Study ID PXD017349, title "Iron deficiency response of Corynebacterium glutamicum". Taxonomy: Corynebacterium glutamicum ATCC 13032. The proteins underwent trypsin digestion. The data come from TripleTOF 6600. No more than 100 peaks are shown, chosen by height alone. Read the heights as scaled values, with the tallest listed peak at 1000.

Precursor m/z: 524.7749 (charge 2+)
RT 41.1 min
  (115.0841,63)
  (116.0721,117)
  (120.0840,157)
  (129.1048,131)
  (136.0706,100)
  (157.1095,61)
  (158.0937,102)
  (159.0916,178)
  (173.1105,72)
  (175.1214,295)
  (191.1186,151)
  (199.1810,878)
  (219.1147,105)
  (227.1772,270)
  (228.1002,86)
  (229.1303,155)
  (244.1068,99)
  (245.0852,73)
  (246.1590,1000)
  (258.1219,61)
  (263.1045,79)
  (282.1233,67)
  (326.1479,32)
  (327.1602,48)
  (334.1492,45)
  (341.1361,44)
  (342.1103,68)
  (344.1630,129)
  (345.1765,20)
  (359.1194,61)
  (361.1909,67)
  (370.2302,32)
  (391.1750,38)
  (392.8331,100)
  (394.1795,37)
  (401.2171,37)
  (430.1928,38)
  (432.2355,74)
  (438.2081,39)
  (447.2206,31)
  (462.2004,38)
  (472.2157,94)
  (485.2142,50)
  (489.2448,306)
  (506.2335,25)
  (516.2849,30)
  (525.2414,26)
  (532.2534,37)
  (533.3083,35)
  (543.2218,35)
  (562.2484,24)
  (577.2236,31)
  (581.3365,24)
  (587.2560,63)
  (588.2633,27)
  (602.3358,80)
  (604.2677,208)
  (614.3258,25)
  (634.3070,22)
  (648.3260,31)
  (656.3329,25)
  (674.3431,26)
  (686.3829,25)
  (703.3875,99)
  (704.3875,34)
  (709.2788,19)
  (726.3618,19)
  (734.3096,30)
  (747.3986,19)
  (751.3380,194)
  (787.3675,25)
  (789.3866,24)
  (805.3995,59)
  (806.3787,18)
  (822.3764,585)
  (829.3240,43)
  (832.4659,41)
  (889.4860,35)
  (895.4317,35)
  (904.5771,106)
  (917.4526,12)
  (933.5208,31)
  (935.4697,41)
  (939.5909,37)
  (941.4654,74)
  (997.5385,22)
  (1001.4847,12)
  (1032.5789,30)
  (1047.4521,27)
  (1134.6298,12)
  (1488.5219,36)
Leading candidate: LIAFDQDAR, high, 99%
Monoisotopic mass: 1047.5349 Da; Precursor error: +0.3 ppm; Matched intensity: 62%; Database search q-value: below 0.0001; Source protein: Chaperonin GroEL 1 (groEL1, Q8NSS0); Location: 4-12; Precursor neutral mass: 1047.535 Da
Peak identities:
* 120.0840 = imm(F)
* 157.1095 = y1-H2O
* 158.0937 = y1-NH3
* 175.1214 = y1
* 191.1186 = int(AF-CO)
* 199.1810 = a2
* 219.1147 = int(AF)
* 227.1772 = b2
* 229.1303 = y2-NH3
* 246.1590 = y2
* 263.1045 = int(FD)
* 344.1630 = y3-NH3
* 359.1194 = int(DQD)
* 361.1909 = y3
* 462.2004 = int(AFDQ)
* 472.2157 = y4-NH3
* 489.2448 = y4
* 587.2560 = y5-NH3
* 588.2633 = y5-NH3 M+1
* 604.2677 = y5
* 734.3096 = y6-NH3
* 751.3380 = y6
* 822.3764 = y7
* 917.4526 = y8-H2O
* 935.4697 = y8